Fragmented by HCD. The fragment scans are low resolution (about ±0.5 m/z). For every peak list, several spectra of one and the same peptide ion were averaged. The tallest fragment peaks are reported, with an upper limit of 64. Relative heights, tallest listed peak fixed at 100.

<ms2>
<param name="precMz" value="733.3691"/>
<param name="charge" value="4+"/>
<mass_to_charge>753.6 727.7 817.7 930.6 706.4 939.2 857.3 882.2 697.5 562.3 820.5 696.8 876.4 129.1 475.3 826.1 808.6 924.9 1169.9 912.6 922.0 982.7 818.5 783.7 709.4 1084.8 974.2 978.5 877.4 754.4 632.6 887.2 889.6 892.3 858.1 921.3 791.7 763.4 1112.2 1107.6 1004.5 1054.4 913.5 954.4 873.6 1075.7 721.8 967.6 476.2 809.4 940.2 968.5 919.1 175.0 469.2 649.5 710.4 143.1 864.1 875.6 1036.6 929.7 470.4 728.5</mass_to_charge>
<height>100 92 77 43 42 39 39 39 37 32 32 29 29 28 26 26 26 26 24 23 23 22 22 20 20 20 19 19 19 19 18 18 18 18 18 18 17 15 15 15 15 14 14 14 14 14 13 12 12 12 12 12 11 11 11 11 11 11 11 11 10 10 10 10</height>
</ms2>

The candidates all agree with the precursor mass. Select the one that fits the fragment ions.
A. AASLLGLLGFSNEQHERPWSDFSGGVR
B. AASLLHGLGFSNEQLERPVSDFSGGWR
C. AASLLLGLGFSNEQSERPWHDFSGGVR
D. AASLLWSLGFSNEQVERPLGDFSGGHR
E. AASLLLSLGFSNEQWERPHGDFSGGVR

Answer: B (AASLLHGLGFSNEQLERPVSDFSGGWR). Matched b and y ions: 11 for A, 25 for B, 8 for C, 9 for D and 6 for E.

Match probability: 99%
Labelled peaks:
b2+	143.1
y1+	175.0
y4+	475.3
y5+	562.3
b13++	649.5
y6+	709.4
y6+ isotope	710.4
y13++	753.6
b8+	763.4
y14++	817.7
b9+	820.5
y15++	882.2
b17++	912.6
y16++	939.2
b10+	967.6
y17++	982.7
b11-H2O+	1036.6
b20++ or b11+	1054.4
y19++	1084.8
y10+	1107.6
y21++	1169.9